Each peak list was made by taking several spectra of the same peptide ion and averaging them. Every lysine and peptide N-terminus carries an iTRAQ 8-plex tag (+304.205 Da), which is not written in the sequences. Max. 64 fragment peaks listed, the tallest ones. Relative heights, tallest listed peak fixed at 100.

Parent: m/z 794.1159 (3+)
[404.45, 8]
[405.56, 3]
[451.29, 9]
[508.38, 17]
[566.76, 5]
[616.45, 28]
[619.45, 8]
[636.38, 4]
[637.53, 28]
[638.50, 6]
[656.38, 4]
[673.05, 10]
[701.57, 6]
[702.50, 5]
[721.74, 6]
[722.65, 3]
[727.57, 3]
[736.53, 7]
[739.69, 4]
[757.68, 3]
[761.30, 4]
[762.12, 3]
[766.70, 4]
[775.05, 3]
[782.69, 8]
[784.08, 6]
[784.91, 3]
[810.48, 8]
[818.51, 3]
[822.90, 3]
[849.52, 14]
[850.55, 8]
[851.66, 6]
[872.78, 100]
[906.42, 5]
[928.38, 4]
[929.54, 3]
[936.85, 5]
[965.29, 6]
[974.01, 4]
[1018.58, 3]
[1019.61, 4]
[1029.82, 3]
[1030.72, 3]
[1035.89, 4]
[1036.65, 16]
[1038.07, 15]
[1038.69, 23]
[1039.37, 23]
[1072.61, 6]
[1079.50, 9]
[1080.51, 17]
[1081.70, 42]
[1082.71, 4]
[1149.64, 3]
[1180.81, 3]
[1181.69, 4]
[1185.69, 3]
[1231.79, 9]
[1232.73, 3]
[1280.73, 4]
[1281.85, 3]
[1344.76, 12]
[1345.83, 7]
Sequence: VINAFGPEVIGENVEGK (99%)
PTMs: only the fixed ones
Elemental formula: C93[13C]14H174N26[15N]2O32
Matched intensity: 49%
From protein: PsbP domain-containing protein 4, chloroplastic (PPD4, O49292)
Species: Arabidopsis thaliana
Stretches of unproven order: I2-F5, G6-V9
Fragment assignments: {"y1": 451.29, "y2": 508.38, "y3": 637.53, "y4": 736.53, "y5": 850.55, "y7": 1036.65, "y8": 1149.64, "b1": 404.45, "b5": 849.52, "b9": 1231.79, "b10": 1344.76, "b10++": 673.05, "b11++": 701.57, "b14++": 872.78, "y3-H2O": 619.45, "y7-H2O": 1018.58, "y7-NH3": 1019.61, "b1 isotope": 405.56, "y3 isotope": 638.50, "y5 isotope": 851.66, "b9 isotope": 1232.73, "b10 isotope": 1345.83}

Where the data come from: Sample source (organism): Arabidopsis thaliana. Frag. method: CID. MS2 resolution: low (0.5 m/z tolerance).